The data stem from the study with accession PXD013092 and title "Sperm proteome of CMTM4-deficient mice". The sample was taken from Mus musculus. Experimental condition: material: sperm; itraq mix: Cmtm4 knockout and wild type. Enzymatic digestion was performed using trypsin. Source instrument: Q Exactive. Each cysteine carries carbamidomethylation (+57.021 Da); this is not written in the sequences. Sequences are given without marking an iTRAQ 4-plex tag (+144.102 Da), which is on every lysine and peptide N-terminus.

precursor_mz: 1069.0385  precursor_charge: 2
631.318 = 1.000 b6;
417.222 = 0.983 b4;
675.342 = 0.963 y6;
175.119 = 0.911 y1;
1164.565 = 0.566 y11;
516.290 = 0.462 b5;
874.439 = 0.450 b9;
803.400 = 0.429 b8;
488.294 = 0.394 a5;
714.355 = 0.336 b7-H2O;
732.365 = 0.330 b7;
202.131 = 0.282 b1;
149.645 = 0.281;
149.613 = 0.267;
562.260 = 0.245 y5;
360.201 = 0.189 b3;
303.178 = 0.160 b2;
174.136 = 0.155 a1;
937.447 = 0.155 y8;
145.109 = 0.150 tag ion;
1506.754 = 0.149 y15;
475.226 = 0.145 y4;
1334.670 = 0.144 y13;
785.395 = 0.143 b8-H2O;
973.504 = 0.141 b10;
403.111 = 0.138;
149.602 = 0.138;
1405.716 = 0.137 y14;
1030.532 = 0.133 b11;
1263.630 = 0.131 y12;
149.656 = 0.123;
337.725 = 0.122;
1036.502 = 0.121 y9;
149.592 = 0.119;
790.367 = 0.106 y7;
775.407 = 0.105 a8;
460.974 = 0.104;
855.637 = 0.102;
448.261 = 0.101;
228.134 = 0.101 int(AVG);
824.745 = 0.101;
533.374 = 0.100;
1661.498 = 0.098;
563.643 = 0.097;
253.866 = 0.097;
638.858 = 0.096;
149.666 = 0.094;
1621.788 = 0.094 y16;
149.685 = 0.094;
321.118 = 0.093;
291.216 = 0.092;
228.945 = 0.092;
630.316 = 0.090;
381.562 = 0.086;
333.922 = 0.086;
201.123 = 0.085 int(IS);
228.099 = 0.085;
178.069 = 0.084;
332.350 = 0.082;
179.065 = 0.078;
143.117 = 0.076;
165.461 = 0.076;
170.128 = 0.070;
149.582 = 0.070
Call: GTGGVDTAAVGAVFDISNADR, 0.99
Modified residues: only the fixed ones | Chemical formula: C87[13C]3H145N26[15N]O33 | Intensity explained: 74% | Protein match: Creatine kinase M-type (Ckm, P07310) | Protein positions: 321-341 | Organism: Mus musculus | Observed mass: 2136.062 Da | Order not fixed by the main ion series: N18-D20